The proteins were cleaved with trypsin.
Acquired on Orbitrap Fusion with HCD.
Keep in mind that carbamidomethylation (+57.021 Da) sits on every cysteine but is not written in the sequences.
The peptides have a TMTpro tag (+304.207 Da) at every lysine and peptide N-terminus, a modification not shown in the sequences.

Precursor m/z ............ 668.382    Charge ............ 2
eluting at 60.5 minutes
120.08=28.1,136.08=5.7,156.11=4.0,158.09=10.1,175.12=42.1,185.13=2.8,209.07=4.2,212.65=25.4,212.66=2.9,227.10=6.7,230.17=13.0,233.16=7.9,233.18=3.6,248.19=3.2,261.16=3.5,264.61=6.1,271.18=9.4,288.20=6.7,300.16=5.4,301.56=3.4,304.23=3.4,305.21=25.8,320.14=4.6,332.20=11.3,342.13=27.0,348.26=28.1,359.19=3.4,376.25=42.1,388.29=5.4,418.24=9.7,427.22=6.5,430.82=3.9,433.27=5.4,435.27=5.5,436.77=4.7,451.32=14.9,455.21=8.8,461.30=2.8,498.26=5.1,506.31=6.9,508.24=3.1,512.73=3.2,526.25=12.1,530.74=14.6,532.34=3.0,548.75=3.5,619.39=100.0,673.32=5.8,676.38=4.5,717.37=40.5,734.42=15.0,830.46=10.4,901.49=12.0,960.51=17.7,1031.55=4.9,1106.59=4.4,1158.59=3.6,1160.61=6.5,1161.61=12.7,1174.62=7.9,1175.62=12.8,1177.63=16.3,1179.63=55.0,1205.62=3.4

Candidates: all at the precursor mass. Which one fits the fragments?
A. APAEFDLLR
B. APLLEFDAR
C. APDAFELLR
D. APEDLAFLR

APEDLAFLR, listed as D. Ion matches (b and y): 5 for A, 3 for B, 4 for C and 11 for D.

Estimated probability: 99%
Labelled peaks: y1 = 175.12, y2 = 288.20, y3 = 435.27, y4 = 506.31, y5 = 619.39, y6 = 734.42, y8 = 960.51, b1 = 376.25, b4 = 717.37, b5 = 830.46, b6 = 901.49, y1-NH3 = 158.09, y2-NH3 = 271.18, y3-NH3 = 418.24, a1 = 348.26, internal LA = 185.13, internal PE = 227.10, internal FL-CO = 233.16, internal FL = 261.16, internal DLA = 300.16, internal LAF = 332.20, internal PED = 342.13, internal PEDL = 455.21, internal PEDLA = 526.25, internal PEDLAF = 673.32, imm(F) = 120.08, whole tag = 305.21